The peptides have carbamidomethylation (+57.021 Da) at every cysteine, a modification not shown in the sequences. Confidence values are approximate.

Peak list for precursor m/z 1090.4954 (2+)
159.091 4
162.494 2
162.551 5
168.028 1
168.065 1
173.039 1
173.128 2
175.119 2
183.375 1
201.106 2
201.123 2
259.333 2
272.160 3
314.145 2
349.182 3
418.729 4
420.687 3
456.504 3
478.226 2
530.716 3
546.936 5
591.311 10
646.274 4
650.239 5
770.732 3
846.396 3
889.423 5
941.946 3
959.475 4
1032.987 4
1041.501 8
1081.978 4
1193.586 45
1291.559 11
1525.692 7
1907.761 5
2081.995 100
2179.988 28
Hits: {"TVAWVSNMPHLS(ph)ADIESSR": "very high"}
Theoretical neutral mass: 2178.9769 Da
Share of listed intensity explained: 48%
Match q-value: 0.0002
Measured neutral mass: 2178.976 Da
Order not shown by the fragments: T1-V2, W4-M8, P9-D14
Fragment ions:
159.091 → immonium W
173.128 → a2
175.119 → y1
201.123 → b2
272.160 → b3
349.182 → y3
478.226 → y4
591.311 → y5
846.396 → y8-98
889.423 → b8
959.475 → y9-98
1041.501 → prec-98^2
1081.978 → prec-17^2
1193.586 → y11-98
1291.559 → y11
1525.692 → y14-98
2179.988 → prec

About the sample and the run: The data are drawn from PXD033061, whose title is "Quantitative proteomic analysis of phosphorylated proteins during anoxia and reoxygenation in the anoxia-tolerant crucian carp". Organism(s): Carassius carassius. Recorded for this sample: material: brain; extract: phosphopeptides (TiO2 enrichment). Digested with trypsin. Data were collected on Q Exactive.